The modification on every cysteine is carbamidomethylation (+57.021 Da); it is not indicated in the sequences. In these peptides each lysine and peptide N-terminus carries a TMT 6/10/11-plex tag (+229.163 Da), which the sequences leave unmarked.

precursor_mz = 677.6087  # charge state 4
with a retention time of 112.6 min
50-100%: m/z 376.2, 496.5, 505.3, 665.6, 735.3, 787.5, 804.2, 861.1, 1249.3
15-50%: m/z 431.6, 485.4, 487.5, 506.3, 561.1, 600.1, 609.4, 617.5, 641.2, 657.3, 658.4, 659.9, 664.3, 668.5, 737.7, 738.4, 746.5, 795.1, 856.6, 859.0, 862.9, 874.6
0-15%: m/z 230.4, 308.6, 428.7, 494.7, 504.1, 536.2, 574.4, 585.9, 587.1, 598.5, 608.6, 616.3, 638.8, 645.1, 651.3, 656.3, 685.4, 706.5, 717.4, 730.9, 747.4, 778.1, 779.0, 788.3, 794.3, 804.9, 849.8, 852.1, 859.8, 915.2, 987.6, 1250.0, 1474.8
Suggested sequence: IDEAESLNDEELEEKEK
Probability correct: 99%
Alternative assignments: none in contention
Molecular formula: C107[13C]12H194N23[15N]3O44
Calculated mass: 2706.4056 Da
Share of listed intensity explained: 44%
Bonds covered: 11 of 16
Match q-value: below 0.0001
From protein: SWI/SNF-related matrix-associated actin-dependent regulator of chromatin subfamily A member 5 (SMARCA5, O60264)
Residues: 820-836
Protein's organism: Homo sapiens
Observed mass: 2706.406 Da
Order not shown by the fragments: I1-A4, E14-K15
Peaks accounted for: 376.2 y1+, 496.5 y4++, 505.3 y2+, 506.3 y2+ iso1, 561.1 y5++, 574.4 y10+++, 617.5 y6++, 641.2 y12+++, 658.4 b4+, 664.3 b10-H2O++, 737.7 y8-H2O++ or b11++, 746.5 y8++, 787.5 b5+, 794.3 b12++, 804.2 y9++, 852.1 y10-H2O++, 859.0 b13++, 861.1 y10++, 874.6 b6+, 987.6 b7+, 1474.8 b11+

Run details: Organism: Homo sapiens. Enzyme: trypsin. Mass spectrometer Orbitrap Fusion, fragmentation CID. Low-resolution MS/MS; allow 0.5 m/z on fragment masses.